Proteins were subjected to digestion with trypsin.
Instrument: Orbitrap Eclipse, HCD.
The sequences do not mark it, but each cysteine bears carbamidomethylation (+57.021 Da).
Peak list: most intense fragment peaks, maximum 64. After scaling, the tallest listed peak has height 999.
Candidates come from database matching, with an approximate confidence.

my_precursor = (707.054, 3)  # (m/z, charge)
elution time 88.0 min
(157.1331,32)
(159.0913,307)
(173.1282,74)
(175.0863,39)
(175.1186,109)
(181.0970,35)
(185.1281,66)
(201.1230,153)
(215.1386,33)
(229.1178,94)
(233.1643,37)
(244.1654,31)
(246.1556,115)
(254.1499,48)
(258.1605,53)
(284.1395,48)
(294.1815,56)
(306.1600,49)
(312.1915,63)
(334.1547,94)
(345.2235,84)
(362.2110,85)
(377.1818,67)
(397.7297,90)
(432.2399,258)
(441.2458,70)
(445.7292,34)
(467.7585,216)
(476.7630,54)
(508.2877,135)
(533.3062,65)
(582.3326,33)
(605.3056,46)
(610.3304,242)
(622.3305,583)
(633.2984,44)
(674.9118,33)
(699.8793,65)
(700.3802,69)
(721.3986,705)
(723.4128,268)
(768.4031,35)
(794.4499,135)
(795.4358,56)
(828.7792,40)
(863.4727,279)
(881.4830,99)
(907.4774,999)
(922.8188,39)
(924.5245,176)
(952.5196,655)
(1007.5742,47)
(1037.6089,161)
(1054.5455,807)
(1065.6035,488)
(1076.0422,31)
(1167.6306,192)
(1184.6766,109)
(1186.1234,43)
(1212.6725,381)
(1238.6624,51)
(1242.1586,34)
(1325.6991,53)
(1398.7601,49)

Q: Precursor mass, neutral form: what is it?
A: 2118.140 Da, i.e. (m/z − 1.00728) × 3.

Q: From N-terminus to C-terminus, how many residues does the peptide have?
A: Peptide length = 19 residues.

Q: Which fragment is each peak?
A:
175.1186  y1+ +R
246.1556  y2+ +A
345.2235  y3+ +V
508.2877  y4+ +Y
622.3305  y5+ +N
721.3986  y6+ +V
907.4774  y7+ +W
1054.5455  y8+ +F
1167.6306  y9+ +L
1238.6624  y10+ +A
1325.6991  y11+ +S
610.3304  b6+
723.4128  b7+ +L
362.2110  b7++
794.4499  b8+ +A
397.7297  b8++
881.4830  b9+ +S
441.2458  b9++
952.5196  b10+ +A
476.7630  b10++
1065.6035  b11+ +L
533.3062  b11++
1212.6725  b12+ +F
1398.7601  b13+ +W
699.8793  b13++
605.3056  y5-NH3+
445.7292  y7-NH3++
863.4727  b9-H2O+
432.2399  b9-H2O++
467.7585  b10-H2O++
582.3326  a6+
924.5245  a10+
1037.6089  a11+
1184.6766  a12+
157.1331  internal AL-CO
185.1281  internal AL
306.1600  internal FW-CO
334.1547  internal FW
377.1818  internal VNY
159.0913  imm(W)
700.3802  b13++ M+1

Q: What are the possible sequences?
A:
* DRPLGALASALFWVNYVAR	secure

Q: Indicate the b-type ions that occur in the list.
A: b6, b7, b8, b9, b10, b11, b12 and b13.